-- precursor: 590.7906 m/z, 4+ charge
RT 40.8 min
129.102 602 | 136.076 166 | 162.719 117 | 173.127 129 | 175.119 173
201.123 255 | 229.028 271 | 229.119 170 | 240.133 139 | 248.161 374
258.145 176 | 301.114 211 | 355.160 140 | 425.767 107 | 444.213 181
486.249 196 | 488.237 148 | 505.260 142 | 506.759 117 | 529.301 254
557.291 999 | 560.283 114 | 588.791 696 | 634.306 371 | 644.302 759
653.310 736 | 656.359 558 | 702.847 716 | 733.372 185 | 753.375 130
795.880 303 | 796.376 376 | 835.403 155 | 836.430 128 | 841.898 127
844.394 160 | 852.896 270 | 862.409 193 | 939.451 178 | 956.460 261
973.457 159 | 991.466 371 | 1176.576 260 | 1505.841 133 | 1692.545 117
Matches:
#1 KEDIAVNGEVEGKEEVEQETK | 0.99
Modifications: none; Monoisotopic mass: 2359.1391 Da; Protein's organism: Homo sapiens
Annotated peaks: y(1)-H2O (129.102) | DI-CO internal (201.123) | DI internal (229.119) | b(2)-H2O (240.133) | y(2) (248.161) | b(2) (258.145) | NGE internal (301.114) | b(3)-H2O (355.160) | b(4) (486.249) | y(4)-NH3 (488.237) | y(4) (505.260) | a(5) (529.301) | b(5) (557.291) | y(9)++ (560.283) | y(10)++ (588.791) | y(5) (634.306) | y(11)-H2O++ (644.302) | y(11)++ (653.310) | b(6) (656.359) | y(12)++ (702.847) | y(6) (733.372) | b(7)-NH3 (753.375) | y(14)++ (795.880) | y(14)++ iso1 (796.376) | y(7)-H2O (844.394) | y(15)++ (852.896) | y(7) (862.409) | b(9)-NH3 (939.451) | b(9) (956.460) | y(8)-H2O (973.457) | y(8) (991.466) | y(10) (1176.576)

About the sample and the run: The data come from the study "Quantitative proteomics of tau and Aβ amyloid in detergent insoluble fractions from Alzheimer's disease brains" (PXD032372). This sample is of Homo sapiens origin. Recorded for this sample: material: frontal cortex; clinical group: Alzheimer's disease. Proteolytic enzyme: trypsin. MS2 spectra: HCD, acquired on Orbitrap Eclipse.